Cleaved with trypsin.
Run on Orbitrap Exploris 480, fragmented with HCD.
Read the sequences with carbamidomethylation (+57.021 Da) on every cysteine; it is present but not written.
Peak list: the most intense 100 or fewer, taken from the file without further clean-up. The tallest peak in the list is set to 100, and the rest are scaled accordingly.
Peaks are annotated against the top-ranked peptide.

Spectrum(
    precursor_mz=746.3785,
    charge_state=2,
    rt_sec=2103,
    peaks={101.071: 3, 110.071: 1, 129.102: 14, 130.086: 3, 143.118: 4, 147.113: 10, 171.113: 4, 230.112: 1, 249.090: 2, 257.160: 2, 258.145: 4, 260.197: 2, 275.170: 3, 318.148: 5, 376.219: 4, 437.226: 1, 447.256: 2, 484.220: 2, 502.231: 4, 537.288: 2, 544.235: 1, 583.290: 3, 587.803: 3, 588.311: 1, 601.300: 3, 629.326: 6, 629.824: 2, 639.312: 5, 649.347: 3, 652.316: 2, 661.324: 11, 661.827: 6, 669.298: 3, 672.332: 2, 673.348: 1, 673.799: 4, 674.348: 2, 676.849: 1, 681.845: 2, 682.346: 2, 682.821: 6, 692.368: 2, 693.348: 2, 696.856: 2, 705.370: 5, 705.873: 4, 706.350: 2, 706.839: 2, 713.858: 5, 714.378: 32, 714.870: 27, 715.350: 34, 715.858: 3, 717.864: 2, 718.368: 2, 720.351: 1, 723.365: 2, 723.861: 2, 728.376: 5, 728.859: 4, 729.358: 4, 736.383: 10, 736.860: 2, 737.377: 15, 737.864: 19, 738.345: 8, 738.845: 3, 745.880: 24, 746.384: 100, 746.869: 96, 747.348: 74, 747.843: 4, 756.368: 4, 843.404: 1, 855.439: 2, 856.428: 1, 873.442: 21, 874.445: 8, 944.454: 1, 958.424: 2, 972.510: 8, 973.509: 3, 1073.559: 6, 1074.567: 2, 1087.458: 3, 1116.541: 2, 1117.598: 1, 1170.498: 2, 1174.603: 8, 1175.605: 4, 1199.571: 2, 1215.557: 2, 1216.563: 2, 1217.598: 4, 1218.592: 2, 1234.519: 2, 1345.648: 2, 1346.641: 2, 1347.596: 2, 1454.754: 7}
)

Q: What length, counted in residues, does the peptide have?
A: Length: 14 residues.

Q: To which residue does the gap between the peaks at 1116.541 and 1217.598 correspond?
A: The separation is 101.057, consistent with threonine (T) at residue mass 101.048.

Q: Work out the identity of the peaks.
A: y1 +K 147.113 | y2 +Q 275.170 | y3 +T 376.219 | y4 +A 447.256 | y6 +TT 649.347 | y7 +S 736.383 | y8 +H 873.442 | y8++ 437.226 | y9 +V 972.510 | y10 +T 1073.559 | y10++ 537.288 | y11 +T 1174.603 | y11++ 587.803 | y12++ +M[+15.9949] 661.324 | y13++ +L 717.864 | b2 +GL 171.113 | b3 +M[+15.9949] 318.148 | b7 756.368 | b8 +S 843.404 | b9 +T 944.454 | b11 +TA 1116.541 | b12 +T 1217.598 | b13 +Q 1345.648 | y1-H2O 129.102 | y1-NH3 130.086 | y2-H2O 257.160 | y2-NH3 258.145 | y7-H2O 718.368 | y8-H2O 855.439 | y12-CH4SO++ 629.326 | y12-H2O++ 652.316 | b5-H2O 502.231 | b6-H2O 601.300 | b7-CH4SO 692.368 | b12-H2O 1199.571 | a2 143.118 | a7 728.376 | parent-CH4SO++ 714.378 | parent-H2O++ 737.377 | parent-NH3++ 737.864 | internal TQ 230.112 | internal M[+15.9949]T 249.090 | imm Q 101.071 | imm H 110.071 | y12-CH4SO++ isotope 629.824 | y12++ isotope 661.827 | y8 isotope 874.445 | y9 isotope 973.509 | y10 isotope 1074.567 | y11 isotope 1175.605 | b12 isotope 1218.592 | b13 isotope 1346.641

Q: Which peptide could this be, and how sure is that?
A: GLM[+15.9949]TTVHSTTATQK (99%)

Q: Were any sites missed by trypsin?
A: None present.

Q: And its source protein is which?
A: Glyceraldehyde-3-phosphate dehydrogenase (BT_4263, Q89ZV8, Bacteroides thetaiotaomicron), residues 173 to 186 (shared; other genes: 2).